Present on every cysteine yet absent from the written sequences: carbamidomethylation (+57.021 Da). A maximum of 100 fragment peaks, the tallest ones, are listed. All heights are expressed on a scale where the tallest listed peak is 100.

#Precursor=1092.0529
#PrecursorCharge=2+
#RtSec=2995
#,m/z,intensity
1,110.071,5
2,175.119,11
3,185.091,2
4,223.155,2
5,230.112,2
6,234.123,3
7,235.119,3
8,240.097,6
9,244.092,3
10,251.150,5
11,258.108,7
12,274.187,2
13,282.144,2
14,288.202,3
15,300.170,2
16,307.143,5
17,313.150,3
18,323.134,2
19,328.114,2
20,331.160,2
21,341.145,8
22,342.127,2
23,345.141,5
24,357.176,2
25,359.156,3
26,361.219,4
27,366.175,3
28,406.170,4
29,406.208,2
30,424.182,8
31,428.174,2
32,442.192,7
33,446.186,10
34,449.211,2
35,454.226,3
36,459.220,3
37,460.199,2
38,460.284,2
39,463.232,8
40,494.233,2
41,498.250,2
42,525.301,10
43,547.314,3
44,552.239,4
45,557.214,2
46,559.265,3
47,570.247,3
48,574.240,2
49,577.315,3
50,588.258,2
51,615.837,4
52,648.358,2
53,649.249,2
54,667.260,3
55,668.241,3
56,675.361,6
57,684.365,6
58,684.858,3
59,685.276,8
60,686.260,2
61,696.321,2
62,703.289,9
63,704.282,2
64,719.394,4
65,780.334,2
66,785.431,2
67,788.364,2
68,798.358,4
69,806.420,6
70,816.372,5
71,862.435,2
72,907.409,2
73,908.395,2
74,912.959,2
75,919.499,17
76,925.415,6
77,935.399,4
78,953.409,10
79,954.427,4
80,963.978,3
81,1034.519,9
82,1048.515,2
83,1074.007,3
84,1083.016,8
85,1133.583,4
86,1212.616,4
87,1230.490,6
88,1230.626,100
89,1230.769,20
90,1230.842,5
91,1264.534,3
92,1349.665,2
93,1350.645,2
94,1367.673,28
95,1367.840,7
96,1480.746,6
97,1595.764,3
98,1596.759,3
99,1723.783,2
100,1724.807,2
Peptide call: EQTTQDIHPVDLSATSVSVR
How sure: very high, 99%
Modified residues: none; Elemental formula: C91H151N27O35; Monoisotopic mass: 2182.0866 Da; Backbone bonds with an ion: 14 of 19; Protein match: Centrosomal protein of 192 kDa (CEP192, Q8TEP8); Residues: 816-835; Taxon: Homo sapiens; Measured neutral mass: 2182.091 Da; Order not fixed by the main ion series: E1-Q2, P9-S13
Interpreted peaks:
immonium H: 110.07
y1: 175.12
a2: 230.11
b2-H2O: 240.10
b2: 258.11
y2: 274.19
a3: 331.16
b3-H2O: 341.15
b3-NH3: 342.13
int. TQD: 345.14
int. QDI: 357.18
b3: 359.16
y3: 361.22
int. DIH: 366.18
b4-H2O: 442.19
int. TTQD: 446.19
int. HPVD: 449.21
int. QTTQ: 459.22
b4: 460.20
y4: 460.28
int. DIHP: 463.23
int. QDIH: 494.23
y5: 547.31
b5-H2O: 570.25
b5: 588.26
y12++: 615.84
y6: 648.36
y13-H2O++: 675.36
y13++: 684.37
b6-H2O: 685.28
b6-NH3: 686.26
b6: 703.29
y7: 719.39
b7-H2O: 798.36
b7: 816.37
y17++: 912.96
b16: 1723.78

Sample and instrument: The sample derives from Homo sapiens. The sample: clinical group: histologically normal; time: adult; material: CD8+ T cells; extract: basic reversed-phase peptide fractionation; method: basic reversed-phase fractionation, LTQ Orbitrap Elite; fraction: 06. enzyme=trypsin. Fragmentation: HCD.